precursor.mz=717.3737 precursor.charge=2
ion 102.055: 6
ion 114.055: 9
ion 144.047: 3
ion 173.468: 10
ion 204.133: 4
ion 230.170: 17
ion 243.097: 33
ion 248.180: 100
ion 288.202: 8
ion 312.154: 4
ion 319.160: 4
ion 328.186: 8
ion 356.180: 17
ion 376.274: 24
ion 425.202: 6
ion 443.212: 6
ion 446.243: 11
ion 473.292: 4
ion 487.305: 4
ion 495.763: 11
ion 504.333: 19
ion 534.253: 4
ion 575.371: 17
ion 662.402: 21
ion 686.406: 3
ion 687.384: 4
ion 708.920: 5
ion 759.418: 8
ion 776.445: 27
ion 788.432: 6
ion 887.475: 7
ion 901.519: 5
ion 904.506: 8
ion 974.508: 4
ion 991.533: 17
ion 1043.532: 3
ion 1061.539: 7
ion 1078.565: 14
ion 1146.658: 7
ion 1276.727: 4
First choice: [Acetyl]-AELSSQNSAQK[TMT6plex]
Match confidence: 99%
Competing matches: none in contention
Theoretical neutral mass: 1432.7361 Da
Cleavages seen: 10 of 10
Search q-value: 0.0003
Protein: polynucleotide adenylyltransferase (CTHT_0029400, G0S852)
Labelled peaks:
y1: 376.27
y2: 504.33
y3: 575.37
y4: 662.40
y5: 776.45
y6: 904.51
y7: 991.53
y8: 1078.57
b1: 114.06
b2: 243.10
b3: 356.18
b4: 443.21
y2-NH3: 487.31
y5-NH3: 759.42
y6-NH3: 887.48
y7-NH3: 974.51
y8-NH3: 1061.54
b4-H2O: 425.20
a3: 328.19
imm E: 102.06
intact tag: 230.17

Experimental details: The sample derives from Thermochaetoides thermophila. The sample: strain: CGMCC 3.17990; material: mycelium; medium: CCM medium; time: 3 days growth; temperature: 30, 50 and 55 °C mixed in one TMT set; fraction: 4. Proteolysis was carried out with trypsin. Peptides were fragmented with HCD and the spectra were recorded on Q Exactive Plus.